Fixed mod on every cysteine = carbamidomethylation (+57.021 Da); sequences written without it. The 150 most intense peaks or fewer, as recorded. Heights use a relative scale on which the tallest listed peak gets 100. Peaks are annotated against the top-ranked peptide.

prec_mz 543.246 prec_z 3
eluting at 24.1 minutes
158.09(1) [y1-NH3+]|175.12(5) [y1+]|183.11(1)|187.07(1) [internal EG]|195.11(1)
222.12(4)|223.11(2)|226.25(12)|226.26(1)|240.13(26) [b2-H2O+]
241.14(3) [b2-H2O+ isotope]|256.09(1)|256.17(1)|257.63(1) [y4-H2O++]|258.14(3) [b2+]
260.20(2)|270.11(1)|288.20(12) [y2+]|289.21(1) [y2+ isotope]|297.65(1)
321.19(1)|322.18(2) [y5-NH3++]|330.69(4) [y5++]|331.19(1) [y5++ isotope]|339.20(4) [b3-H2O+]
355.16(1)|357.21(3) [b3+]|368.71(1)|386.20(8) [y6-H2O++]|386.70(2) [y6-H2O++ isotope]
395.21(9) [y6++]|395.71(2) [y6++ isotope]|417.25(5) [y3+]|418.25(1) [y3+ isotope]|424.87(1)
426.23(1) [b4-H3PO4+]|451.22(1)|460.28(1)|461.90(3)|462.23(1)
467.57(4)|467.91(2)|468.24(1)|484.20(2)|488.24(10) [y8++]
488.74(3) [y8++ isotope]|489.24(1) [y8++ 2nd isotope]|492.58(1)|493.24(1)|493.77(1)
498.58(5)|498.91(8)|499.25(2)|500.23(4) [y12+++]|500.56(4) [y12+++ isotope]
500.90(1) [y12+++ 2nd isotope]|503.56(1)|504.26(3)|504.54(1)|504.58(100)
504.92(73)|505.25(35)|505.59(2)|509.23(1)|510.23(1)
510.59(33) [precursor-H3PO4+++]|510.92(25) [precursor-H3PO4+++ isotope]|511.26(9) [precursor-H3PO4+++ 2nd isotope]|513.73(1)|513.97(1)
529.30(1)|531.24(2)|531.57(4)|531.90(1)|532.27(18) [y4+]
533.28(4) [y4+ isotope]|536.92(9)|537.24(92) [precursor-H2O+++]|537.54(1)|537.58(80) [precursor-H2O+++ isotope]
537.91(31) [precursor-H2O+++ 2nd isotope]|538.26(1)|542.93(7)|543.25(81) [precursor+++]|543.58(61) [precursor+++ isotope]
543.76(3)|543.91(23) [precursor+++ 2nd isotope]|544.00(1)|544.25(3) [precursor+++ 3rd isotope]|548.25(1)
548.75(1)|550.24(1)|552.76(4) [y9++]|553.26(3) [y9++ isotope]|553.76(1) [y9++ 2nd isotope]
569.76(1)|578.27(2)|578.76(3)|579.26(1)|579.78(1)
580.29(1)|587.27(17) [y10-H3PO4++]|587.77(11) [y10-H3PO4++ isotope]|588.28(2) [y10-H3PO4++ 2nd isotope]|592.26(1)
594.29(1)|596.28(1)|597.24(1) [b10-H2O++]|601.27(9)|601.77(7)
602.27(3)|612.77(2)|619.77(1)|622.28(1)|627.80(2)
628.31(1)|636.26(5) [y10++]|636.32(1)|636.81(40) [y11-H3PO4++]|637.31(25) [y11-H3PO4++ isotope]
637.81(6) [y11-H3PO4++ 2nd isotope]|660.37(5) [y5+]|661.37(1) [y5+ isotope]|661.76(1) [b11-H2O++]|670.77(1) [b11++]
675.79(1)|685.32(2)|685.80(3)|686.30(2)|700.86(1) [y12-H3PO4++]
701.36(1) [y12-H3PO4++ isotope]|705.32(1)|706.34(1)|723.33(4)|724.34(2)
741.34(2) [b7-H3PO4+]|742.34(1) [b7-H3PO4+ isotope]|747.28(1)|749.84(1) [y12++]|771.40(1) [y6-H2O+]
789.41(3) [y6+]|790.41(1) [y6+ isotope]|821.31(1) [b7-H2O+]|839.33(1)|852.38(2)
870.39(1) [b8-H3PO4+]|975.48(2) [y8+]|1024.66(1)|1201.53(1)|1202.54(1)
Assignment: EKVS(ph)EGEEKDELR
Reliability: near certain, 99%
PTMs: phosphorylation on S4 | Molecular formula: C63H107N18O30P | Explained intensity: 65% | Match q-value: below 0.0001 | Order taken from the database: G6-E7

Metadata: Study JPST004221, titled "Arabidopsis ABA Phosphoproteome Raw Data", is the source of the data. This sample is of Arabidopsis thaliana origin. Sample conditions: strain: Col-0; genotype: wild type; material: shoot; treatment: abscisic acid (ABA); dose: 50 µM; time: 90 min; extract: phosphopeptide enrichment (HAMMOC). Cleavage enzyme: trypsin. MS/MS on Q Exactive, fragmentation by HCD.